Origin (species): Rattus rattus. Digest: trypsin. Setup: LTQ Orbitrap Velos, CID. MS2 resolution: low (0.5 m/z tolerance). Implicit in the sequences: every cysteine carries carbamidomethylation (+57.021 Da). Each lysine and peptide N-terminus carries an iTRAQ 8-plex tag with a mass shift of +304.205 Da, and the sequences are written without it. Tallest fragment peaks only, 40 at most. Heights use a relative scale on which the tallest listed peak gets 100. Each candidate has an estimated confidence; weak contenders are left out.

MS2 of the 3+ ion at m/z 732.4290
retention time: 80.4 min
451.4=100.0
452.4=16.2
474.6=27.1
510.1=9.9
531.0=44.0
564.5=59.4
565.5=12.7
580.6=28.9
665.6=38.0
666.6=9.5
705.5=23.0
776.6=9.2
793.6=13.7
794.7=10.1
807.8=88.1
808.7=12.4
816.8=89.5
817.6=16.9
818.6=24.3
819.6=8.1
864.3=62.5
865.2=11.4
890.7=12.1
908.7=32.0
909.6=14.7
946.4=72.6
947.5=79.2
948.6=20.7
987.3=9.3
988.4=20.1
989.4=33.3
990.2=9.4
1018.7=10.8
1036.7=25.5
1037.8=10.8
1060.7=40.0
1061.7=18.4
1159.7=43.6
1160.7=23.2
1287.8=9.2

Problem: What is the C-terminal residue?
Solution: Lysine [K].

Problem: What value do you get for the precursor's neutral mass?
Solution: Applying (m/z − 1.00728) × 3 yields 2194.265 Da.

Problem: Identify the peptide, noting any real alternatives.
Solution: SEALLELVQDQTLK
Est. probability: 0.99
Could also be: n/a

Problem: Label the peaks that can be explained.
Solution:
451.4  y1 +K
564.5  y2 +L
665.6  y3 +T
793.6  y4 +Q
908.7  y5 +D
1036.7  y6 +Q
705.5  b4
818.6  b5 +L
947.5  b6 +E
474.6  b6²⁺
1060.7  b7 +L
531.0  b7²⁺
1159.7  b8 +V
580.6  b8²⁺
1287.8  b9 +Q
816.8  b12²⁺ +DQT
776.6  y4-NH3
890.7  y5-H2O
1018.7  y6-H2O
807.8  b12-H2O²⁺
864.3  b13-H2O²⁺
452.4  y1+i
565.5  y2+i
666.6  y3+i
819.6  b5+i
909.6  y5+i
948.6  b6+i
1037.8  y6+i
1061.7  b7+i
1160.7  b8+i

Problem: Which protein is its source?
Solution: Spectrin repeat containing nuclear envelope protein 1 (Syne1, A0ABK0LEP2, Rattus norvegicus), residues 3868 to 3881; number of other genes with the same peptide: 1.

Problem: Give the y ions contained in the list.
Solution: y1, y2, y3, y4, y5 and y6.

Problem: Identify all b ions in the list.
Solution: b4, b5, b6, b7, b8, b9 and b12.